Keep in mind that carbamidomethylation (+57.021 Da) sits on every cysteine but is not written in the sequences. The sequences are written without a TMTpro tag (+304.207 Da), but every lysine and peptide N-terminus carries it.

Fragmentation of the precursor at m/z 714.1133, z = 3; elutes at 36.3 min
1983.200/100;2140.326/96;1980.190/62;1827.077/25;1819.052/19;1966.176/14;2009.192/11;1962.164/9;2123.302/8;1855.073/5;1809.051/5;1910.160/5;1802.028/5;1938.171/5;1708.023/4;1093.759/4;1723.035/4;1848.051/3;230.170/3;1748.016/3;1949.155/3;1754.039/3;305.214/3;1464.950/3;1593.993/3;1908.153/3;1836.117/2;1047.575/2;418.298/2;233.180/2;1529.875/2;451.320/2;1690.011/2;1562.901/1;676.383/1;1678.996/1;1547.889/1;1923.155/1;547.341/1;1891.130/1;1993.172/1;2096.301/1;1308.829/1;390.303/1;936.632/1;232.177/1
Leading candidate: IEETNRPLKK
Estimated confidence: 0.90
Mods: only the fixed ones; Chemical formula: C77[13C]21H169N19[15N]6O26; Mass error: -0.8 ppm; Intensity explained: 28%; Backbone bonds with an ion: 5 of 9; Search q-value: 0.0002; Order not fixed by the main ion series: T4-R6, P7-K9
Marked peaks: 305.214 cleaved tag, 390.303 a1, 418.298 b1, 451.320 y1, 547.341 b2, 676.383 b3, 1047.575 b6, 1093.759 y4, 1464.950 y7, 1593.993 y8, 1690.011 b9, 1723.035 y9, 2140.326 p

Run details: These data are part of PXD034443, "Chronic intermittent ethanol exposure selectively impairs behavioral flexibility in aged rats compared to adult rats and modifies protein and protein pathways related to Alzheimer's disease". The sample derives from Rattus norvegicus. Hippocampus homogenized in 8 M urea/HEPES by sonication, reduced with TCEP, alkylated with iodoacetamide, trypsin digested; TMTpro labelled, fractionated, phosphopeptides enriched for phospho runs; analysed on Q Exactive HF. Sample conditions: material: hippocampus; time: aged (70 weeks old at start); tmt mix: ethanol gavage and water gavage rats; fraction: 10. Digest: trypsin. The data come from Q Exactive HF.